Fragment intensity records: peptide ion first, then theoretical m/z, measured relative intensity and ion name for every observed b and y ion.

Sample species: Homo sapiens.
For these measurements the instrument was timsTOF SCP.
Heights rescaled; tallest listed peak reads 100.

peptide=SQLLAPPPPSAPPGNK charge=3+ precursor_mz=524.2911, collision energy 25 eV
329.182 | 77 "b3+"
432.732 | 31 "y9++"
442.266 | 45 "b4+"
481.259 | 99 "y10++"
512.283 | 60 "y5+"
513.303 | 86 "b5+"
529.785 | 100 "y11++"
583.320 | 62 "y6+"
610.356 | 47 "b6+"
670.352 | 27 "y7+"
707.409 | 53 "b7+"
767.405 | 60 "y8+"
864.457 | 50 "y9+"
961.510 | 36 "y10+"
1058.563 | 37 "y11+"

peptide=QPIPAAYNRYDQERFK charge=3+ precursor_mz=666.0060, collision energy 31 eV
339.203 | 49 "b3+"
450.282 | 66 "y3+"
628.313 | 7 "y9++"
707.383 | 41 "y5+"
709.844 | 75 "y10++"
745.363 | 59 "y11++"
780.881 | 69 "y12++"
829.408 | 100 "y13++"

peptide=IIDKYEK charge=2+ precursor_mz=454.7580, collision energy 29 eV
227.175 | 32 "b2+"
276.155 | 45 "y2+"
439.219 | 36 "y3+"
567.314 | 21 "y4+"
682.341 | 100 "y5+"
795.425 | 25 "y6+"

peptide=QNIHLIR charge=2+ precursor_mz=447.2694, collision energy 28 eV
288.203 | 41 "y2+"
356.193 | 60 "b3+"
401.287 | 88 "y3+"
493.252 | 35 "b4+"
538.346 | 100 "y4+"
606.336 | 42 "b5+"
651.430 | 74 "y5+"
765.473 | 37 "y6+"

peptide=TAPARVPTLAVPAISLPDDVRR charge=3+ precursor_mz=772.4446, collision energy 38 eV
430.288 | 38 "y3+"
435.743 | 39 "y7++"
454.272 | 62 "b9++"
489.790 | 100 "b10++"
539.324 | 59 "b11++"
545.315 | 27 "y4+"
596.352 | 47 "b6+"
619.846 | 62 "y11++"
623.369 | 36 "b13++"
757.395 | 41 "y6+"
794.452 | 18 "b8+"
860.491 | 56 "y16++"
957.511 | 12 "y8+"
978.573 | 12 "b10+"
1071.108 | 74 "b21++"
1077.641 | 19 "b11+"
1141.632 | 47 "y10+"
1238.685 | 35 "y11+"
1245.731 | 30 "b13+"

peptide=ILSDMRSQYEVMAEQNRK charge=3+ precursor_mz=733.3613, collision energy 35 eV
303.214 | 63 "y2+"
417.257 | 30 "y3+"
429.234 | 41 "b4+"
438.721 | 47 "y7++"
466.237 | 47 "b8++"
488.256 | 100 "y8++"
545.315 | 20 "y4+"
547.769 | 58 "b9++"
612.290 | 72 "b10++"
634.309 | 27 "y10++"
661.824 | 30 "b11++"
674.358 | 29 "y5+"
716.376 | 37 "b6+"
727.344 | 70 "b12++"
745.395 | 38 "y6+"
876.436 | 32 "y7+"
885.425 | 26 "y14++"
931.467 | 31 "b8+"
942.938 | 24 "y15++"
975.504 | 28 "y8+"
986.454 | 66 "y16++"
1026.485 | 23 "b17++"
1042.996 | 64 "y17++"
1104.547 | 21 "y9+"
1267.610 | 41 "y10+"
1638.802 | 5 "y13+"

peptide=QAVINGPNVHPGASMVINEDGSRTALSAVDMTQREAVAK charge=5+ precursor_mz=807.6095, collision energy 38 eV
299.171 | 100 "b3+"
317.218 | 88 "y3+"
388.255 | 74 "y4+"
412.255 | 77 "b4+"
517.277 | 95 "y9++"
795.419 | 94 "y15++"
801.458 | 86 "y7+"
893.484 | 55 "b9+"
1030.543 | 27 "b10+"
1148.573 | 96 "y10+"

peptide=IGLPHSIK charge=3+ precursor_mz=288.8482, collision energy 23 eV
291.174 | 92 "y5++"
347.229 | 69 "y3+"
484.288 | 100 "y4+"
518.309 | 58 "b5+"
581.341 | 9 "y5+"

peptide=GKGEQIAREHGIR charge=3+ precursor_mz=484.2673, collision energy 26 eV
243.145 | 19 "b3+"
372.188 | 17 "b4+"
384.217 | 17 "y6++"
419.736 | 20 "y7++"
420.738 | 22 "b8++"
476.278 | 20 "y8++"
482.283 | 18 "y4+"
485.259 | 18 "b9++"
500.246 | 19 "b5+"
540.307 | 23 "y9++"
553.789 | 2 "b10++"
582.299 | 18 "b11++"
604.828 | 20 "y10++"
611.326 | 7 "y5+"
633.339 | 100 "y11++"

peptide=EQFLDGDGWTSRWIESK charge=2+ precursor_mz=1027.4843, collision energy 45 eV
363.187 | 100 "y3+"
405.177 | 83 "b3+"
633.288 | 77 "b5+"
805.336 | 45 "b7+"
905.484 | 49 "y7+"
1236.517 | 72 "b11+"
1249.632 | 81 "y10+"